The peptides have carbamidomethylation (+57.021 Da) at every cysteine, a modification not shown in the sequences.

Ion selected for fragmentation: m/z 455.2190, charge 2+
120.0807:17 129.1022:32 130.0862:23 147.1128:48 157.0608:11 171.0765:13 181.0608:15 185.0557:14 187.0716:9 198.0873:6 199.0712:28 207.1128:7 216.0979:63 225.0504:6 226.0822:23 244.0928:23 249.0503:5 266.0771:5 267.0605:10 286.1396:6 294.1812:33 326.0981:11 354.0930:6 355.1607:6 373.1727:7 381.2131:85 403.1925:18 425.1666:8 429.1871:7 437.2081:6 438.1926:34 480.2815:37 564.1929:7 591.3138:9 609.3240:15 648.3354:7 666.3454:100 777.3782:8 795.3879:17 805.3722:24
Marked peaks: {"147.1128": "y1 +K", "294.1812": "y2 +F", "381.2131": "y3 +S", "480.2815": "y4 +V", "609.3240": "y5 +E", "666.3454": "y6 +G", "795.3879": "y7 +E", "244.0928": "b2 +NE", "129.1022": "y1-H2O", "130.0862": "y1-NH3", "591.3138": "y5-H2O", "648.3354": "y6-H2O", "777.3782": "y7-H2O", "226.0822": "b2-H2O", "216.0979": "a2", "187.0716": "internal EG", "286.1396": "internal GEV", "373.1727": "internal GEVS", "120.0807": "Imm-F"}
Interpretation: NEGEVSFK (confidence 0.99)
Elemental formula: C39H60N10O15; Calculated monoisotopic mass: 908.4240 Da; Mass error: -0.6 ppm; Matched intensity: 69%; Bonds covered: 7 of 7; Precursor neutral mass: 908.423 Da; Order not shown by the fragments: none

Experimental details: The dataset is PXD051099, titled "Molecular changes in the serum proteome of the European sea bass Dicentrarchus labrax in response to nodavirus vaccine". The sample was prepared from Dicentrarchus labrax. The sample: material: blood serum. Digestion was done with trypsin. The mass spectrometer used for acquisition was Orbitrap Exploris 480.